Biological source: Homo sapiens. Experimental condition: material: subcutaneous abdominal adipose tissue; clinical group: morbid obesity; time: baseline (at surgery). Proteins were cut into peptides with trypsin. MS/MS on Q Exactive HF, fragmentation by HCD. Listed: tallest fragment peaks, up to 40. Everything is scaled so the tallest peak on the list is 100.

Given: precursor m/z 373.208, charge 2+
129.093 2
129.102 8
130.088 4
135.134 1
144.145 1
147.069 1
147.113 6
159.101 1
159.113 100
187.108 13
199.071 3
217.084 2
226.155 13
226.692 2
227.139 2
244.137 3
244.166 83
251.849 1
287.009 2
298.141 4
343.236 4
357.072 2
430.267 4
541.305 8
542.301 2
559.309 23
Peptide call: SVESVPK
Certainty: very strong
PTMs: none
Elemental formula: C32H56N8O12
Theoretical neutral mass: 744.4018 Da
Explained intensity: 91%
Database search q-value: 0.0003
Protein: Alcohol dehydrogenase class-3 (ADH5, P11766)
Position in protein: 324-330
Organism: Homo sapiens
Precursor neutral mass: 744.401 Da
Stretches of unproven order: S1-V2
Peak labels:
  129.102 y1-H2O
  130.088 y1-NH3
  147.113 y1
  159.113 a2
  187.108 b2
  199.071 internal-ES-H2O
  217.084 internal-ES
  226.155 y2-H2O
  227.139 y2-NH3
  244.166 y2
  298.141 b3-H2O
  343.236 y3
  430.267 y4
  559.309 y5